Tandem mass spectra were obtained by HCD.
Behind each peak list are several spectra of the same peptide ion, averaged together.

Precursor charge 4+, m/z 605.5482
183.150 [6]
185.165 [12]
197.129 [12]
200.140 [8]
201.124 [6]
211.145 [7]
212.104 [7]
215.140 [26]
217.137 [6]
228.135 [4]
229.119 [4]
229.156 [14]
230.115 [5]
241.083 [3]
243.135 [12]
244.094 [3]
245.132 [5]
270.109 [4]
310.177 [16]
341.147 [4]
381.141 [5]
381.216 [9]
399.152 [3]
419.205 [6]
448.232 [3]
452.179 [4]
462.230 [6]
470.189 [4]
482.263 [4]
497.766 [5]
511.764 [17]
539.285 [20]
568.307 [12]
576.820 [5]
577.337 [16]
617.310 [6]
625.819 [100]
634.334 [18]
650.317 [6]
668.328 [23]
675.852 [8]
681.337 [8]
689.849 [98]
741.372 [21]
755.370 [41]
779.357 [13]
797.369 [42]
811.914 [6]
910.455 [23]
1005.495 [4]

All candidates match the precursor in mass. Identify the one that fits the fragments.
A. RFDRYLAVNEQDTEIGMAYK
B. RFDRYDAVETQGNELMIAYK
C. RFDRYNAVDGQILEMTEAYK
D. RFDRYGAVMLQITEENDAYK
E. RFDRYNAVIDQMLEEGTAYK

RFDRYNAVIDQMLEEGTAYK, listed as E.

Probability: 99%
Identified fragments:
| m/z | ion |
|---|---|
| 310.177 | y2 +YK |
| 381.216 | y3 +A |
| 482.263 | y4 +T |
| 539.285 | y5 +G |
| 668.328 | y6 +E |
| 797.369 | y7 +E |
| 910.455 | y8 +L |
| 419.205 | b3 +RFD |
| 462.230 | b7(2+) |
| 511.764 | b8(2+) +V |
| 568.307 | b9(2+) +I |
| 625.819 | b10(2+) +D |
| 689.849 | b11(2+) +Q |
| 755.370 | b12(2+) +M |
| 811.914 | b13(2+) +L |
| 650.317 | y6-H2O |
| 779.357 | y7-H2O |
| 1005.495 | b8-NH3 |
| 617.310 | b10-NH3(2+) |
| 681.337 | b11-NH3(2+) |
| 201.124 | internal ID-CO |
| 212.104 | internal GTA-H2O |
| 215.140 | internal LE-CO |
| 217.137 | internal ML-CO |
| 229.119 | internal ID |
| 230.115 | internal GTA |
| 243.135 | internal LE |
| 244.094 | internal DQ |
| 245.132 | internal ML |